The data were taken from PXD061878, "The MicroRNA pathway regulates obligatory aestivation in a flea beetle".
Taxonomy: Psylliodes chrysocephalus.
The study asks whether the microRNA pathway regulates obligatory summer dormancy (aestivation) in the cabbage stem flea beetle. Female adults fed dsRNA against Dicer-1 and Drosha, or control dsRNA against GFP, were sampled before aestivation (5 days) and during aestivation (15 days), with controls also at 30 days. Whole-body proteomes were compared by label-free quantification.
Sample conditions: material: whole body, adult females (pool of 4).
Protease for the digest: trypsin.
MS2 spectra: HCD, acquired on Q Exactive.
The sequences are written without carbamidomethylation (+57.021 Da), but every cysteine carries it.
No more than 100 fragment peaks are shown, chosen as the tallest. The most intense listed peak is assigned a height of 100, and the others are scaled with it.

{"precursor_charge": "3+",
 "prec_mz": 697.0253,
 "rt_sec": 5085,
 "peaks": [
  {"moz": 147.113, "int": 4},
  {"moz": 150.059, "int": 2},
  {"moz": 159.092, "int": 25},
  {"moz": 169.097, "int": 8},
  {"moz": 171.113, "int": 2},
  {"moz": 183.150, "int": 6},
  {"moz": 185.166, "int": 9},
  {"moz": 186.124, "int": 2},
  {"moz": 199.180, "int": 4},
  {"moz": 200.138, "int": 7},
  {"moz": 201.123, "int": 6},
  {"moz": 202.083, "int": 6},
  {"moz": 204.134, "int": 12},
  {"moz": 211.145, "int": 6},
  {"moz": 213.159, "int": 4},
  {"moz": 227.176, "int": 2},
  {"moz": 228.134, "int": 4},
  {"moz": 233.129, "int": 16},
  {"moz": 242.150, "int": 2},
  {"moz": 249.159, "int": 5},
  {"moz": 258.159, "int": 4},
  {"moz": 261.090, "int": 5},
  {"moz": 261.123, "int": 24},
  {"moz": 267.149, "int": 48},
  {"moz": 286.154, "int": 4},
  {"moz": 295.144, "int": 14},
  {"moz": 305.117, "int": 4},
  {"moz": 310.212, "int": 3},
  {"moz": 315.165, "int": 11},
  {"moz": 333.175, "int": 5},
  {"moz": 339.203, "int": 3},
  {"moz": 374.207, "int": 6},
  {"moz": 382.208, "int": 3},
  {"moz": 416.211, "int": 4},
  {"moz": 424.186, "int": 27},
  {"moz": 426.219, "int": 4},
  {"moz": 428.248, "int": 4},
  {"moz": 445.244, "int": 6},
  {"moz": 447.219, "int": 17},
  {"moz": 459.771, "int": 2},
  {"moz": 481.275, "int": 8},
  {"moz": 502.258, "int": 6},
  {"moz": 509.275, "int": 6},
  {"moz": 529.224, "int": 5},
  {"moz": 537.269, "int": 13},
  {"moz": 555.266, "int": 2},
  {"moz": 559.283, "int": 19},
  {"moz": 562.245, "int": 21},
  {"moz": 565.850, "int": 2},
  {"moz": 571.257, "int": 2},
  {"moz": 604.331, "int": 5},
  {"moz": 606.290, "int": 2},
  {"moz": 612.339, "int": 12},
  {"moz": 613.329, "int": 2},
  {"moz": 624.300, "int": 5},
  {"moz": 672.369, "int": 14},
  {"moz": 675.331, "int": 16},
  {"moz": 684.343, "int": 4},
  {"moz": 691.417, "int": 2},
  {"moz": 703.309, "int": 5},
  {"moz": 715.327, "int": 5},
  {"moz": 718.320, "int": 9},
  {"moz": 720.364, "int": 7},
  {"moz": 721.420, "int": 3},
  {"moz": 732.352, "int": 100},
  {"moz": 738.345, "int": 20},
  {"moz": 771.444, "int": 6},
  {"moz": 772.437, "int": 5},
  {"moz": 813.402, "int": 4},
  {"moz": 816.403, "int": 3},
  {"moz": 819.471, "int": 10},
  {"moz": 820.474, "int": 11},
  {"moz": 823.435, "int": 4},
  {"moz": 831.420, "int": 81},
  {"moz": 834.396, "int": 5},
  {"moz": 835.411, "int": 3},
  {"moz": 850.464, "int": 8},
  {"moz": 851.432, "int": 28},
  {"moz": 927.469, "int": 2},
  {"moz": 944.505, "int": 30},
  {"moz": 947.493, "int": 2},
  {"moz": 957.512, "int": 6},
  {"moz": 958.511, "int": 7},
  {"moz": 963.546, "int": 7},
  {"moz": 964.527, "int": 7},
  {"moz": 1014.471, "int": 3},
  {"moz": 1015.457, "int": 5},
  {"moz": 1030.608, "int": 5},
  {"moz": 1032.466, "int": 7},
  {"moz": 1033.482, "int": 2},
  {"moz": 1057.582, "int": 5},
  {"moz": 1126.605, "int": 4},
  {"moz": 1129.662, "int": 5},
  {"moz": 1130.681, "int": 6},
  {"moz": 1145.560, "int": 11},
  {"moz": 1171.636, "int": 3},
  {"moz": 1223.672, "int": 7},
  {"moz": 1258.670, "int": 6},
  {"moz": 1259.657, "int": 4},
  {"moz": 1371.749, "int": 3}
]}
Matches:
* FFPYYISNILVGLDNEGK (99%)
Mods: none | Theoretical neutral mass: 2088.0568 Da | Error: -1.3 ppm | Matched intensity: 63% | Cleavages seen: 15 of 17 | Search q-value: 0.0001 | Protein: Proteasome subunit beta type (PSYICH_LOCUS8368, A0A9P0GCL9) | Protein positions: 122-139 | Species: Psylliodes chrysocephalus
Peak assignments:
147.11,y1
171.11,internal-GL
185.17,internal-LV-28
186.12,y2-18
199.18,internal-IL-28
200.14,internal-NI-28
201.12,internal-IS
202.08,internal-SN
204.13,y2
213.16,internal-LV
227.18,internal-IL
228.13,internal-NI
233.13,internal-PY-28
261.12,internal-PY
267.15,a2
295.14,b2
315.17,y3-18
333.18,y3
416.21,y8^2
424.19,internal-PYY
428.25,internal-ISNI
447.22,y4
537.27,internal-PYYI
555.27,b4
562.25,y5
571.26,internal-FPYY
624.30,internal-PYYIS
675.33,y6
715.33,y7-17
718.32,b5
732.35,y7
738.35,internal-PYYISN
813.40,b6-18
831.42,b6
927.47,y9-17
944.51,y9
1014.47,b8-18
1015.46,b8-17
1032.47,b8
1057.58,y10
1145.56,b9
1171.64,y11
1258.67,b10
1371.75,y13